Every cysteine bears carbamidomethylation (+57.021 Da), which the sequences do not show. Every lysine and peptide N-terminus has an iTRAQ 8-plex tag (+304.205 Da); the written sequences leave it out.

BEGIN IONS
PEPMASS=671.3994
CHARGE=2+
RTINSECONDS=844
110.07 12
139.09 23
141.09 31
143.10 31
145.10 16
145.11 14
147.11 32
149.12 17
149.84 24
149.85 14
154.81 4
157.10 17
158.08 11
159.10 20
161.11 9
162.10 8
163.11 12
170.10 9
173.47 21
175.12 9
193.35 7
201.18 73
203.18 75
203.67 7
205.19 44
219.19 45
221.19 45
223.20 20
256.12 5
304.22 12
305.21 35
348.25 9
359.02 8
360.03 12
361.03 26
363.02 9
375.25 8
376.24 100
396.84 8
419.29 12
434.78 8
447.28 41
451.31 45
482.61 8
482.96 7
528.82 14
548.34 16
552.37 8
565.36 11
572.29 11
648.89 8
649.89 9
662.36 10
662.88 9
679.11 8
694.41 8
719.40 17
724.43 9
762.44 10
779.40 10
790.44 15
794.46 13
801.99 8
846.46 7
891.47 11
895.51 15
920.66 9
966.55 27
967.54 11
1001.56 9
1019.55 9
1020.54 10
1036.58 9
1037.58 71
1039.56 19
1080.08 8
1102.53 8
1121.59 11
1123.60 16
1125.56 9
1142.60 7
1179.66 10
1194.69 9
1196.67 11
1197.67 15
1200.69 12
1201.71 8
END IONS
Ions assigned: y1 +K at 451.31; y2 +T at 552.37; y5 +GNA at 794.46; y6 +T at 895.51; y7 +A at 966.55; b1 +A at 376.24; b2 +A at 447.28; b3 +T at 548.34; b5 +GN at 719.40; b6 +A at 790.44; b7 +T at 891.47; a1 at 348.25; a2 at 419.29; p-NH3^2 at 662.88
Shortlist: {"AATGNATK": "firm"}
Mods: only the fixed ones | Molecular formula: C43[13C]14H100N16[15N]2O18 | Calculated monoisotopic mass: 1340.7873 Da | Share of listed intensity explained: 22% | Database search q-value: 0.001 | Precursor neutral mass: 1340.784 Da | Residues whose order the peaks leave open: G4-N5

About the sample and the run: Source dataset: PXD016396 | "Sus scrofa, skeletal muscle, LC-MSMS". Organism(s): Sus scrofa domesticus. Peptides were generated by digestion with trypsin. Measured on Orbitrap Fusion (HCD).